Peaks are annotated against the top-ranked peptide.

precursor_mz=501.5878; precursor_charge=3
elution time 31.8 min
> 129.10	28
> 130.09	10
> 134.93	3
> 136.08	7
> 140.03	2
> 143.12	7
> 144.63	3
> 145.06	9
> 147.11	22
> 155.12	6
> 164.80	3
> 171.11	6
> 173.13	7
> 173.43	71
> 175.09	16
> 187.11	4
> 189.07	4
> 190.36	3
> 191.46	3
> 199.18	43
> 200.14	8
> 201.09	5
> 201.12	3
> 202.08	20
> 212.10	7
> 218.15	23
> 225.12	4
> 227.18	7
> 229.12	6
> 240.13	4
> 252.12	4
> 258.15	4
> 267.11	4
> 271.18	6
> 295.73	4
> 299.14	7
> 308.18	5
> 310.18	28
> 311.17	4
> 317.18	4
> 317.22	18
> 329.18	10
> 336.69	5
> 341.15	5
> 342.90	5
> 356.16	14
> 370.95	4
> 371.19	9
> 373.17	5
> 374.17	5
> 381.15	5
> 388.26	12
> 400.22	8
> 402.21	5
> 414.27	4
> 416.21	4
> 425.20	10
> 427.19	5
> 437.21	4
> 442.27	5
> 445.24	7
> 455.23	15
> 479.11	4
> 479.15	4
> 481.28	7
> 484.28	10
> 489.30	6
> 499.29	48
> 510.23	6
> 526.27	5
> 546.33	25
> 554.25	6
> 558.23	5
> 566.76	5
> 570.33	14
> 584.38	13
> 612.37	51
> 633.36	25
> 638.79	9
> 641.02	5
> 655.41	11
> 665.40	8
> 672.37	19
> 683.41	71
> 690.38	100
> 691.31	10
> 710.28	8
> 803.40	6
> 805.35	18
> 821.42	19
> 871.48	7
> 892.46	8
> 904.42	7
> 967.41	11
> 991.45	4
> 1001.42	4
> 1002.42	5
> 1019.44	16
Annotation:
147.11: y1 +K
310.18: y2 +Y
425.20: y3 +D
554.25: y4 +E
691.31: y5 +H
805.35: y6 +N
904.42: y7 +V
1019.44: y8 +D
510.23: y8²⁺
566.76: y9²⁺ +I
638.79: y11²⁺ +GS
227.18: b2 +LL
129.10: y1-H2O
130.09: y1-NH3
1002.42: y8-NH3
199.18: a2
136.08: imm. Y
Sequence: LLGSIDVNHEDYK
Confidence in the match: secure, 99%
Modified residues: none; Formula: C66H103N17O23; Error: +0.2 ppm; Cleavages seen: 10 of 12; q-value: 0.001; Neutral mass: 1501.742 Da; Residues the ladder does not order: G3-S4
Probable co-eluting peptide: KAEIGIAMGSGTAVAK (3+), giving b2 200.14, y2 218.15, y3 317.22, b3 329.18, y4 388.26, b4 442.27, y5 489.30, b5 499.29, y6 546.33, b6 612.37, y7 633.36, b7 683.41, y8 690.38, y9 821.42, y10 892.46

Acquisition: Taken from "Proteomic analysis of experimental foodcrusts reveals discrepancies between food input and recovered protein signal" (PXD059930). Peptides were produced with trypsin as the protease. Data were collected with HCD fragmentation on Orbitrap Fusion.